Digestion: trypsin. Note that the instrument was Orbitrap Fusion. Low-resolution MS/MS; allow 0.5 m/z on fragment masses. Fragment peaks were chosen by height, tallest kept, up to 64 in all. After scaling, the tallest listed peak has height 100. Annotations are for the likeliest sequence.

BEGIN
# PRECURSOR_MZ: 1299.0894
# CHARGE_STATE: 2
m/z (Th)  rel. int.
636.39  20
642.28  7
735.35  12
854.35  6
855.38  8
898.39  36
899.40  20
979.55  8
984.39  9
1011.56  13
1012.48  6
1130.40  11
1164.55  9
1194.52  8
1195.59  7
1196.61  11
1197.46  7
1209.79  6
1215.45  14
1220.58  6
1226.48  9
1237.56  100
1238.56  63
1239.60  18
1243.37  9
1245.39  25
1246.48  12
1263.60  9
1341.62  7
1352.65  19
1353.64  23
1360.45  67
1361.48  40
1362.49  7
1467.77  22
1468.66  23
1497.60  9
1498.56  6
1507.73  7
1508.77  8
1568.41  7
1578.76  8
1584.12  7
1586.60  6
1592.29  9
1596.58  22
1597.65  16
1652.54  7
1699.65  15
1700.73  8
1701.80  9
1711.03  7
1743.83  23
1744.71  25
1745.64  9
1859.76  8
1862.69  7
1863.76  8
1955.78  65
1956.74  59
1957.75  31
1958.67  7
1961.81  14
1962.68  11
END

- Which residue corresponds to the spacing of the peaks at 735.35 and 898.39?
  A difference of 163.04 is observed; it matches tyrosine (Y), residue mass 163.06.

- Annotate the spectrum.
  y5 at 636.39 | b6 at 642.28 | y6 at 735.35 | b8 at 854.35 | y7 at 898.39 | y7 isotope at 899.40 | b9-NH3 at 984.39 | y8 at 1011.56 | y8 isotope at 1012.48 | b10 at 1130.40 | y20 2+ at 1215.45 | y10-NH3 at 1220.58 | y10 at 1237.56 | y10 isotope at 1238.56 | b11 at 1245.39 | b11 isotope at 1246.48 | y21 2+ at 1263.60 | y11 at 1352.65 | b12 at 1360.45 | b12 isotope at 1361.48 | y12 at 1467.77 | y12 isotope at 1468.66 | b14-H2O at 1568.41 | y13-H2O at 1578.76 | b14 at 1586.60 | y13 at 1596.58 | y13 isotope at 1597.65 | b15 at 1699.65 | b15 isotope at 1700.73 | y14 at 1743.83 | y14 isotope at 1744.71 | b16 at 1862.69 | b16 isotope at 1863.76 | y16 at 1955.78 | y16 isotope at 1956.74 | b17 at 1961.81 | b17 isotope at 1962.68

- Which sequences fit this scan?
  APMIDNPDFEDDPEIYVFDNLK
Match probability: 99%

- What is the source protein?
  Calreticulin (KP509_13G021500, A0A8T2TC30), residues 298 to 319.

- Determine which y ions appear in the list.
  y5, y6, y7, y8, y10, y11, y12, y13, y14, y16, y20 and y21.

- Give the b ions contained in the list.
  b6, b8, b10, b11, b12, b14, b15, b16 and b17.

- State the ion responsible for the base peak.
  m/z 1237.56 is labelled y10, which refers to the last 10 residues (PEIYVFDNLK), charge 1+.